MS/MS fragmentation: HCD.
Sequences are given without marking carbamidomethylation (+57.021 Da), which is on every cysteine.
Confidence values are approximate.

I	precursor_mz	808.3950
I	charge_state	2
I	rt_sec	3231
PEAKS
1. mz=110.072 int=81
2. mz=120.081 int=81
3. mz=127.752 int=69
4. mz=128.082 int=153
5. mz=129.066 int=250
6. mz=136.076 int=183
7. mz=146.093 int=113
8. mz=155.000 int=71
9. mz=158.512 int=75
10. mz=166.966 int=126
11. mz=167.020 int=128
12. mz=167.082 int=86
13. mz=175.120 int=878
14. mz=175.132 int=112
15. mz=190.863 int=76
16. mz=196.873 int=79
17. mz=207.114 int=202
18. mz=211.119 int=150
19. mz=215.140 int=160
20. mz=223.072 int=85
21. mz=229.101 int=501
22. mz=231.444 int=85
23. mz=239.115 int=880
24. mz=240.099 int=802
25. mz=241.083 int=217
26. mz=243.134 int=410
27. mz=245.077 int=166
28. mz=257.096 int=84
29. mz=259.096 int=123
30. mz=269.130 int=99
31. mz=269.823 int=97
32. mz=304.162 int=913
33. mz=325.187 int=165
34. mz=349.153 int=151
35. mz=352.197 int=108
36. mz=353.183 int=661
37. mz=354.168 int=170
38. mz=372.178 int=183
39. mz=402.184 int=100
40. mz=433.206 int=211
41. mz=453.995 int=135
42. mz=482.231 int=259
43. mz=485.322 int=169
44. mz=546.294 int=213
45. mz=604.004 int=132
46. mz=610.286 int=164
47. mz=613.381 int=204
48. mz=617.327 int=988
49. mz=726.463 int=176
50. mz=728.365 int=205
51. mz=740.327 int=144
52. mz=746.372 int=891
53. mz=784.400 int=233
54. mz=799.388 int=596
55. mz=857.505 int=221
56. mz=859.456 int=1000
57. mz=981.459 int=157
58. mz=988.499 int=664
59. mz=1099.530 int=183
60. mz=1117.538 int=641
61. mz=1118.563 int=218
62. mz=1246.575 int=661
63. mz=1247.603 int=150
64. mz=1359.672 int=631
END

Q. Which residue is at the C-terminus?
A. Arginine [R].

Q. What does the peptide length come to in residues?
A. 13 residues long.

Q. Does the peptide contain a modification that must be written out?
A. No, there is none to report.

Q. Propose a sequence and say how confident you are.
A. QQLEEELEALEER (confidence 99%)

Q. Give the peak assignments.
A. 175.120 (y1) | 304.162 (y2) | 433.206 (y3) | 546.294 (y4) | 617.327 (y5) | 746.372 (y6) | 859.456 (y7) | 988.499 (y8) | 1117.538 (y9) | 1246.575 (y10) | 1359.672 (y11) | 728.365 (y6-H2O) | 1099.530 (y9-H2O) | 239.115 (b2-H2O) | 240.099 (b2-NH3) | 352.197 (b3-H2O) | 353.183 (b3-NH3) | 482.231 (b4-NH3) | 610.286 (b5-H2O) | 981.459 (b8-H2O) | 799.388 (p-H2O²⁺) | 215.140 (LE-CO internal) | 243.134 (LE internal) | 354.168 (LEE-H2O internal) | 372.178 (LEE internal)

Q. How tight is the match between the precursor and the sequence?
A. Compared with the calculated m/z (808.3941), the error amounts to +1.1 ppm.

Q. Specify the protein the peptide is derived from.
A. Phosphatidylinositol-3-phosphate phosphatase MTMR7 (MTMR7, Q9Y216), residues 529 to 541.